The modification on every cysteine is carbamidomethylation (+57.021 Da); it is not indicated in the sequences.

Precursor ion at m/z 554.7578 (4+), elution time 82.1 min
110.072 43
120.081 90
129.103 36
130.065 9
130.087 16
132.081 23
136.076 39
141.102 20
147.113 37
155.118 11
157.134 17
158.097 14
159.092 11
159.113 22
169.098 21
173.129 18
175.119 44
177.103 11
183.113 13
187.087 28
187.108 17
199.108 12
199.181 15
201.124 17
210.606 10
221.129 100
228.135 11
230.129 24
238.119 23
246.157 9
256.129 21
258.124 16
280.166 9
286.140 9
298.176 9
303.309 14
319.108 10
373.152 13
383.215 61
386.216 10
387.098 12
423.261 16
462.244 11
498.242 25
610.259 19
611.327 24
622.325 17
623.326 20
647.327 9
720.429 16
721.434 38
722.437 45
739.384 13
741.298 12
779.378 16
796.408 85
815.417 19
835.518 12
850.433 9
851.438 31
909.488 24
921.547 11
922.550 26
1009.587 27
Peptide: TFDSAHAQMCSAIGQLDHAR
Match probability: 0.90
Lower-ranked matches: none found
Modifications: only the fixed ones | Elemental formula: C91H142N30O31S2 | Error: +5.5 ppm | Matched intensity: 36% | Backbone bonds with an ion: 8 of 19 | Source protein: Protein PML (Pml, Q60953) | Residues: 257-276 | Measured neutral mass: 2215.002 Da
Labelled peaks: 175.119 = y1, 246.157 = y2, 383.215 = y3, 498.242 = y4, 611.327 = y5, 739.384 = y6, 796.408 = y7, 909.488 = y8, 221.129 = a2, 319.108 = internal CSA, 110.072 = immonium H, 120.081 = immonium F

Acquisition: Sample source (organism): Mus musculus. Conditions of this sample: strain: C57BL/6J; material: isolated lung alveolar type 2 cells; genotype: wild type (WT/CreERT). Proteolysis was carried out with trypsin. Instrument: Q Exactive HF, HCD.